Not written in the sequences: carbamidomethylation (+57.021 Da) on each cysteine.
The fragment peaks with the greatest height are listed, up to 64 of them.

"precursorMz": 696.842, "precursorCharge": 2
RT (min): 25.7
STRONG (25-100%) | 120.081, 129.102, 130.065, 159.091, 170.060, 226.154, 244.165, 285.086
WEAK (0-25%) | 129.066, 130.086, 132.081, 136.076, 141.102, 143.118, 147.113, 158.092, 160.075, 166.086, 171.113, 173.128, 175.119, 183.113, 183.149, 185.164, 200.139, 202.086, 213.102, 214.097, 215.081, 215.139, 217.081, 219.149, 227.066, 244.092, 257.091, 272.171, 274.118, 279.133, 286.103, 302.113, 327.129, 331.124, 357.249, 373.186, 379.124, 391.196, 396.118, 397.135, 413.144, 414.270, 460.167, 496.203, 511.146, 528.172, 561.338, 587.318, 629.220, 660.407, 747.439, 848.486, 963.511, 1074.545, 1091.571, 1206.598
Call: WDQDTSVFGLPK, 0.99
Modified residues: none | Molecular formula: C64H93N15O20 | Monoisotopic mass: 1391.6721 Da | Intensity explained: 63% | Bonds covered: 11 of 11 | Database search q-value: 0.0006 | Residues whose order the peaks leave open: none
Identified fragments:
y1 147.11
y2 244.17
y3 357.25
y4 414.27
y5 561.34
y6 660.41
y7 747.44
y8 848.49
y9 963.51
y10 1091.57
y11 1206.60
b2 302.11
y1-H2O 129.10
y1-NH3 130.09
y2-H2O 226.15
y10-NH3 1074.55
b3-NH3 413.14
b4-NH3 528.17
b5-NH3 629.22
a2 274.12
internal GL-CO 143.12
internal GL 171.11
internal DT 217.08
internal DQ 244.09
internal SVFG 391.20
internal DQDT 460.17
imm. F 120.08
imm. W 159.09

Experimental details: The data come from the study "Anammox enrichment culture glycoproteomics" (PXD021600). The study covers Candidatus Kuenenia stuttgartensis and Candidatus Brocadia sapporoensis. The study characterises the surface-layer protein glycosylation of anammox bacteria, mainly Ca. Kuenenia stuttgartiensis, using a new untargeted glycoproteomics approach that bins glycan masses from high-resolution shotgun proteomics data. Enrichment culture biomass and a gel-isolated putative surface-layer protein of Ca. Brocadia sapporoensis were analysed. Protease for the digest: trypsin. Fragment spectra were generated by HCD and measured on Q Exactive.